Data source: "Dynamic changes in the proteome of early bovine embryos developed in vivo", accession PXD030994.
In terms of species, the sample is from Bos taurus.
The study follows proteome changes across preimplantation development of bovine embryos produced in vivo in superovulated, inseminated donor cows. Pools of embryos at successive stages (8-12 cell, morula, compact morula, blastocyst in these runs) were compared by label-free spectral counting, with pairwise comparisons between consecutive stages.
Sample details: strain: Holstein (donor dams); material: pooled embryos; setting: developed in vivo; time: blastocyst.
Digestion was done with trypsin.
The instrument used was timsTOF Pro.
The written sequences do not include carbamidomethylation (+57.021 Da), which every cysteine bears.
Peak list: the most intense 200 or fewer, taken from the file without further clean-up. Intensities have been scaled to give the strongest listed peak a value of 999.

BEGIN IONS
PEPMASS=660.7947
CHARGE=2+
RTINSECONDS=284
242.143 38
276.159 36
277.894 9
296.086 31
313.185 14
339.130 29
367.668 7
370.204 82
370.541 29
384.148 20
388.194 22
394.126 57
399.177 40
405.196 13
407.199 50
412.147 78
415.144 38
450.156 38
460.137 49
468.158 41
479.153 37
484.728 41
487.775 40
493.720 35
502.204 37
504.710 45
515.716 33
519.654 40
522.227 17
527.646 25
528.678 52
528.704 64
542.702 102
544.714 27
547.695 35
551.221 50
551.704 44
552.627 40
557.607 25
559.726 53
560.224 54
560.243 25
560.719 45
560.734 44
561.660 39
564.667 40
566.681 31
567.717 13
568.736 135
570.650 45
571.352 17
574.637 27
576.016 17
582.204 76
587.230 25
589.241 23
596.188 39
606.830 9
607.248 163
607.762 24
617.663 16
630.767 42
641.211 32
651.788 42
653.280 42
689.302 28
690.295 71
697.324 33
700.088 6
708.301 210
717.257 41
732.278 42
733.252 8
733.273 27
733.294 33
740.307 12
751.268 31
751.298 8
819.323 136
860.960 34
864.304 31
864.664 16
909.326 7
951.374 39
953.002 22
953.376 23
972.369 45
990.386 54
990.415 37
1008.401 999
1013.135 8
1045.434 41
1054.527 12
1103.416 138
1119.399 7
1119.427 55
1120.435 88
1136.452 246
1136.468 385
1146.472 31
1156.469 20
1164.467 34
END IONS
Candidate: ALQGDQTSDEEK (confidence 0.99)
PTMs: none; Elemental formula: C52H85N15O25; Error: -7.0 ppm; Intensity explained: 48%; Backbone bonds with an ion: 7 of 11; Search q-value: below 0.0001; Observed mass: 1319.575 Da; Residues whose order the peaks leave open: A1-L2, D5-Q6, S8-D9, E11-K12
Matched peaks: 276.159: y2 | 313.185: b3 | 370.204: b4 | 405.196: y3 | 502.204: y4-H2O | 504.710: y9++ | 559.726: y10-H2O++ | 560.224: y10-NH3++ | 568.736: y10++ | 589.241: y5-H2O | 607.248: y5 | 651.788: precursor-H2O++ | 690.295: y6-H2O | 697.324: b7-NH3 | 708.301: y6 | 819.323: y7-NH3 | 951.374: y8 | 990.415: y9-H2O | 1008.401: y9 | 1045.434: b10 | 1119.427: y10-NH3 | 1136.468: y10 | 1156.469: b11-H2O